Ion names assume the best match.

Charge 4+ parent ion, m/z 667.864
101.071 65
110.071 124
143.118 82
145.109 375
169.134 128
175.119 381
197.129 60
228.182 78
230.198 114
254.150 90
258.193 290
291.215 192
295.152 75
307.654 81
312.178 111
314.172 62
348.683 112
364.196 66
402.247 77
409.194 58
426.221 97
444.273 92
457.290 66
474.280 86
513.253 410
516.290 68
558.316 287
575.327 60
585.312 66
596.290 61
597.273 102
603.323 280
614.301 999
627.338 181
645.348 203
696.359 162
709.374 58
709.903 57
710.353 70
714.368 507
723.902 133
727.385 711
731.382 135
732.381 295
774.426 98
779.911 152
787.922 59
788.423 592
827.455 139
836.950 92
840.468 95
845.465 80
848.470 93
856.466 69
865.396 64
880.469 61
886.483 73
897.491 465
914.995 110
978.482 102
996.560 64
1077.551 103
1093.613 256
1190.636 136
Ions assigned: y1 +R 175.119 | y2 +H 312.178 | y3 +N 426.221 | y4 +S 513.253 | y5 +T 614.301 | y5²⁺ 307.654 | y6 +L 727.385 | y6²⁺ 364.196 | y7 +I 840.468 | y8 +G 897.491 | y9 +V 996.560 | y10 +P 1093.613 | y14²⁺ 848.470 | b1 +[+144.1021]-I 258.193 | b2 +W 444.273 | b3 +N 558.316 | b4 +S 645.348 | b5 +S 732.381 | b6 +L 845.465 | b10²⁺ 723.902 | b11²⁺ +E 788.423 | b12²⁺ +P 836.950 | b13²⁺ +V 886.483 | b14²⁺ +G 914.995 | y2-NH3 295.152 | y3-NH3 409.194 | y5-H2O 596.290 | y5-NH3 597.273 | y6-H2O 709.374 | y6-NH3 710.353 | y8-NH3 880.469 | y11-NH3²⁺ 603.323 | b4-H2O 627.338 | b5-H2O 714.368 | b6-H2O 827.455 | b11-NH3²⁺ 779.911 | a1 230.198 | internal PV-CO 169.134 | internal PV 197.129 | internal PVG 254.150 | internal K[+144.1021]E 402.247 | internal SNK[+144.1021] 474.280 | internal NK[+144.1021]E 516.290 | immonium Q 101.071 | immonium H 110.071 | whole tag 145.109
Top hit: [+144.1021]-IWNSSLQSNK[+144.1021]EPVGILTSNHR, probability 99%
Elemental formula: C111[13C]6H190N34[15N]2O35
Explained intensity: 84%
Bonds covered: 18 of 20
Measured neutral mass: 2667.427 Da

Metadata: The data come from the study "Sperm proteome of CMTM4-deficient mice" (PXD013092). Sample source (organism): Mus musculus. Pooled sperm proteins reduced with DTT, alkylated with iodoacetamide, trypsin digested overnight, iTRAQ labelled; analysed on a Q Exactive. Sample conditions: material: sperm; itraq mix: Cmtm4 knockout and wild type. The proteins were cleaved with trypsin. The measurements were made on Q Exactive.